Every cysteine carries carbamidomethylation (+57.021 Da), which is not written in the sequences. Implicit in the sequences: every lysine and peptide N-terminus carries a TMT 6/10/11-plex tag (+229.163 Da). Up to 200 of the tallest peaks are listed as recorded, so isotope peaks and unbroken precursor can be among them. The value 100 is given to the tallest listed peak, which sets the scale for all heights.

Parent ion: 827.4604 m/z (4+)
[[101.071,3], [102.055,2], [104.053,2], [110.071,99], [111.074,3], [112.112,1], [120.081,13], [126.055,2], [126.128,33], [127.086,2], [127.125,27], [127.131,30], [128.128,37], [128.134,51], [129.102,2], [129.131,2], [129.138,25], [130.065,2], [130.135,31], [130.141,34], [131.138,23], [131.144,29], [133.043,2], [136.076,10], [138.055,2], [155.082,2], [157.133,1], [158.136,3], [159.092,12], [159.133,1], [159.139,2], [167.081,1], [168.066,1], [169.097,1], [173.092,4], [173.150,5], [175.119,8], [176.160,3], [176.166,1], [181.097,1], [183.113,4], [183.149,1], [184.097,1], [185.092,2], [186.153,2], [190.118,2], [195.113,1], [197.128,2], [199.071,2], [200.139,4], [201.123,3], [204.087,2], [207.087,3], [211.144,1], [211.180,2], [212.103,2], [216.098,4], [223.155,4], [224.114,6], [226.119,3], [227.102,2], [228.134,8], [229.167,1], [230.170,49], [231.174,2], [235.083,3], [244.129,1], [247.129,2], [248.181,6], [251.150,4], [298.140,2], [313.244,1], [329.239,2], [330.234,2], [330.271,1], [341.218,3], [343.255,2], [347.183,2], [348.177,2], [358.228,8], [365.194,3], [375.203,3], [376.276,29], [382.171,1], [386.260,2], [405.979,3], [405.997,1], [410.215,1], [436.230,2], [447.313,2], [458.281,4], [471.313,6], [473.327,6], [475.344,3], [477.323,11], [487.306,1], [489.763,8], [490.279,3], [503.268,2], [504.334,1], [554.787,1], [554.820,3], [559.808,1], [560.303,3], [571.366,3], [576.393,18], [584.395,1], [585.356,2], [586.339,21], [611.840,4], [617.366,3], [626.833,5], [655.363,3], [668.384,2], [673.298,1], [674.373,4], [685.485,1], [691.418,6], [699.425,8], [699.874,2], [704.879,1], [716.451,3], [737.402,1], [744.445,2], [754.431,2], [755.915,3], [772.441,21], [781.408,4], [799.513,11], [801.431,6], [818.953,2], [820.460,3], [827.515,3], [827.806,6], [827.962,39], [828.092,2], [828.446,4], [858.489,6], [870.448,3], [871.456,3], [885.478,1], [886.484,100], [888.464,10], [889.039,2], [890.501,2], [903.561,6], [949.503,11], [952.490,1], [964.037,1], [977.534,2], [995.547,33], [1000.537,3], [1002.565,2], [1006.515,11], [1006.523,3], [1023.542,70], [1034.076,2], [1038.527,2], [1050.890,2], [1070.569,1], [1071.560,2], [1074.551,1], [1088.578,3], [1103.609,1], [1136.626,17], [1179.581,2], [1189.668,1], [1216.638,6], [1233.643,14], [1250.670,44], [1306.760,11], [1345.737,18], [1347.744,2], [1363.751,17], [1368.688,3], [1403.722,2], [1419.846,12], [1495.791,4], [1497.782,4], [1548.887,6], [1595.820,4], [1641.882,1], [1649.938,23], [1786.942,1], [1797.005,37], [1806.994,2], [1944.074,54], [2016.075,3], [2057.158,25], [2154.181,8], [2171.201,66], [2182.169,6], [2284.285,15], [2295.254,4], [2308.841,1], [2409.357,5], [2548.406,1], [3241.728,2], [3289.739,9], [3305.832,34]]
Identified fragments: 886.484 [b6] | 110.071 [Imm-H] | 1023.542 [b7] | 2171.201 [y14] | 1944.074 [y12] | 128.134 [reporter] | 230.170 [tag ion] | 1250.670 [b9] | 1797.005 [y11] | 128.128 [reporter] | 130.141 [reporter] | 995.547 [a7] | 126.128 [reporter] | 130.135 [reporter] | 127.131 [reporter] | 131.144 [reporter] | 376.276 [y1] | 127.125 [reporter] | 129.138 [reporter] | 2057.158 [y13] | 1649.938 [y10] | 131.138 [reporter] | 772.441 [b5] | 586.339 [b3] | 576.393 [y3] | 1345.737 [b10-H2O] | 1136.626 [b8] | 1363.751 [b10] | 2284.285 [y15] | 1233.643 [b9-NH3] | 120.081 [Imm-F] | 1419.846 [y8] | 477.323 [y2] | 949.503 [y6] | 1306.760 [y7] | 1006.515 [b7-NH3] | 358.228 [b1] | 228.134 [internal IN] | 2154.181 [y14-NH3] | 471.313 [b2] | 858.489 [a6] | 1548.887 [y9] | 691.418 [y4] | 183.113 [internal VT-H2O] | 200.139 [internal IN-CO] | 223.155 [internal HI-CO] | 251.150 [internal HI] | 820.460 [y5] | 111.074 [Imm-H isotope] | 560.303 [b8-NH3(2+)] | 201.123 [internal VT] | 871.456 [b13-NH3(2+)] | 655.363 [b4-H2O] | 101.071 [Imm-Q] | 341.218 [internal INL] | 755.915 [b11(2+)] | 375.203 [internal NLF] | 365.194 [internal NHI] | 129.131 [reporter] | 503.268 [b7-H2O(2+)] | 744.445 [a5] | 231.174 [tag ion isotope] | 102.055 [Imm-E] | 754.431 [b5-H2O] | 330.234 [a1] | 890.501 [y11-NH3(2+)] | 487.306 [internal KE] | 559.808 [b8-H2O(2+)]
Top candidate: QIDSVNHINLFFTELKEEDVTK - 0.99
Mods: only the fixed ones
Monoisotopic mass: 3305.8116 Da
Mass error: +0.3 ppm
Explained intensity: 74%
Bond coverage: 20 of 21
Precursor neutral mass: 3305.812 Da

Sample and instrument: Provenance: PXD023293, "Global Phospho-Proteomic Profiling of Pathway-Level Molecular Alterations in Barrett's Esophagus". Sample from Homo sapiens. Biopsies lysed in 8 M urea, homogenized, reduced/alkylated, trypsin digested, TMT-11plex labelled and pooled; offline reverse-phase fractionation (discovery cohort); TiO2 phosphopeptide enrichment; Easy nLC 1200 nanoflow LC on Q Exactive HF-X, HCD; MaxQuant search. Protease for the digest: trypsin. What were the spectra measured on? Q Exactive HF-X. Peaks come from MaxQuant's processed lists, in which most multiply charged fragments are given as 1+.